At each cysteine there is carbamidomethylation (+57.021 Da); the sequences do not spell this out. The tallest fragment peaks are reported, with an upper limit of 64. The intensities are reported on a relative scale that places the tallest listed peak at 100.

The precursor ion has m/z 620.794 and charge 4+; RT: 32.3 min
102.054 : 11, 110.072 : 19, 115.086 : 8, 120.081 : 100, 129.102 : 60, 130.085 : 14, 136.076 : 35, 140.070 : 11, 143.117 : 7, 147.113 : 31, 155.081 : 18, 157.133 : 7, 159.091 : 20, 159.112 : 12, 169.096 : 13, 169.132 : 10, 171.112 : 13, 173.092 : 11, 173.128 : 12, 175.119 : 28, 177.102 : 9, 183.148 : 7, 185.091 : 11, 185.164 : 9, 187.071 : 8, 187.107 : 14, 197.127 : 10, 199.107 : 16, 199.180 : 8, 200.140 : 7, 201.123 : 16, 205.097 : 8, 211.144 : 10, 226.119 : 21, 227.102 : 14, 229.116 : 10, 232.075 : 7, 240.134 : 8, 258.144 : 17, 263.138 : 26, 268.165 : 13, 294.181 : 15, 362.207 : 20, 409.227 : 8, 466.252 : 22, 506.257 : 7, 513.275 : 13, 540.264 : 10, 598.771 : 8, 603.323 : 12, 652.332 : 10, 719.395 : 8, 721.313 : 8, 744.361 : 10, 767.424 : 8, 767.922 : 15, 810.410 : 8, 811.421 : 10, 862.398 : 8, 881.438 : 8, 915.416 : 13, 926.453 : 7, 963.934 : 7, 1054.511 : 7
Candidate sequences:
  FGSDDEGRYLTQETNKVETYK: 60%
Neutral mass: 2479.147 Da
Fragment matches:
102.054 : 11 <immonium E>, 110.072 : 19 <unknown>, 115.086 : 8 <unknown>, 120.081 : 100 <immonium F>, 129.102 : 60 <y1-H2O>, 130.085 : 14 <y1-NH3>, 136.076 : 35 <immonium Y>, 140.070 : 11 <unknown>, 143.117 : 7 <unknown>, 147.113 : 31 <y1>, 155.081 : 18 <unknown>, 157.133 : 7 <unknown>, 159.091 : 20 <unknown>, 159.112 : 12 <unknown>, 169.096 : 13 <unknown>, 169.132 : 10 <unknown>, 171.112 : 13 <unknown>, 173.092 : 11 <unknown>, 173.128 : 12 <unknown>, 175.119 : 28 <unknown>, 177.102 : 9 <a2>, 183.148 : 7 <unknown>, 185.091 : 11 <unknown>, 185.164 : 9 <unknown>, 187.071 : 8 <unknown>, 187.107 : 14 <unknown>, 197.127 : 10 <unknown>, 199.107 : 16 <unknown>, 199.180 : 8 <unknown>, 200.140 : 7 <unknown>, 201.123 : 16 <unknown>, 205.097 : 8 <b2>, 211.144 : 10 <unknown>, 226.119 : 21 <unknown>, 227.102 : 14 <unknown>, 229.116 : 10 <unknown>, 232.075 : 7 <unknown>, 240.134 : 8 <unknown>, 258.144 : 17 <unknown>, 263.138 : 26 <unknown>, 268.165 : 13 <unknown>, 294.181 : 15 <unknown>, 362.207 : 20 <unknown>, 409.227 : 8 <unknown>, 466.252 : 22 <unknown>, 506.257 : 7 <internal-YLTQ>, 513.275 : 13 <unknown>, 540.264 : 10 <y4>, 598.771 : 8 <unknown>, 603.323 : 12 <unknown>, 652.332 : 10 <unknown>, 719.395 : 8 <unknown>, 721.313 : 8 <unknown>, 744.361 : 10 <unknown>, 767.424 : 8 <y6>, 767.922 : 15 <unknown>, 810.410 : 8 <unknown>, 811.421 : 10 <unknown>, 862.398 : 8 <unknown>, 881.438 : 8 <unknown>, 915.416 : 13 <unknown>, 926.453 : 7 <unknown>, 963.934 : 7 <unknown>, 1054.511 : 7 <unknown>

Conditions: The peptide ions were fragmented by HCD. The sample consists of synthetic peptides.